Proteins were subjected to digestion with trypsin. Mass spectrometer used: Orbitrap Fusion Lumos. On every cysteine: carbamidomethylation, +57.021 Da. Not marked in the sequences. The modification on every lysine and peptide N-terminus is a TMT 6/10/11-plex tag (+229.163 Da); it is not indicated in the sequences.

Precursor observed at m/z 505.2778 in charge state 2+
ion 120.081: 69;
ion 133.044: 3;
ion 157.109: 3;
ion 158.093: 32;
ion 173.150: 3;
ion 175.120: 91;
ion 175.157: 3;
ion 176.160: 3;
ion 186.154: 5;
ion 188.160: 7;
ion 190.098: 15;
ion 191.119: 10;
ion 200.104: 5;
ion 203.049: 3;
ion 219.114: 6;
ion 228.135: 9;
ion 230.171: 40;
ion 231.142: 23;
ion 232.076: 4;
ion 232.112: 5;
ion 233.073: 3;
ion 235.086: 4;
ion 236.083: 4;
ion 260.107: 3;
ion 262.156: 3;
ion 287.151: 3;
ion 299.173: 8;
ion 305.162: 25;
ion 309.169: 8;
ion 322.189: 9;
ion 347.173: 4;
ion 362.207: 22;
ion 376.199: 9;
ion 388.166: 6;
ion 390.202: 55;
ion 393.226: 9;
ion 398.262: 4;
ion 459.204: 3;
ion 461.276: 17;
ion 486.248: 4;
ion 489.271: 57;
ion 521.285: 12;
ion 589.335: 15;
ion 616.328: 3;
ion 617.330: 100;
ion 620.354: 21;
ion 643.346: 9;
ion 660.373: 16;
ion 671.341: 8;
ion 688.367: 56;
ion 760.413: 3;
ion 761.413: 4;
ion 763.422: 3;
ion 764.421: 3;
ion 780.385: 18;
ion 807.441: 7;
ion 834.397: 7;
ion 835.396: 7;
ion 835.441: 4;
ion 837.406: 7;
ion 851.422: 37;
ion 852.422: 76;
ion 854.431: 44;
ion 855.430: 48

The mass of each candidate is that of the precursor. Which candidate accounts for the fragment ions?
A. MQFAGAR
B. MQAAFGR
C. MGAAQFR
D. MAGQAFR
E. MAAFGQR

It's D: MAGQAFR. Totals of matched b and y ions: 4 for A, 4 for B, 6 for C, 8 for D and 2 for E.

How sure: 0.85
Explained peaks:
175.120 → y1
322.189 → y2
393.226 → y3
521.285 → y4
489.271 → b3
617.330 → b4
688.367 → b5
835.441 → b6
157.109 → y1-H2O
158.093 → y1-NH3
305.162 → y2-NH3
376.199 → y3-NH3
671.341 → b5-NH3
461.276 → a3
589.335 → a4
660.373 → a5
807.441 → a6
191.119 → int. AF-CO
200.104 → int. QA
219.114 → int. AF
347.173 → int. QAF
120.081 → imm F
230.171 → cleaved tag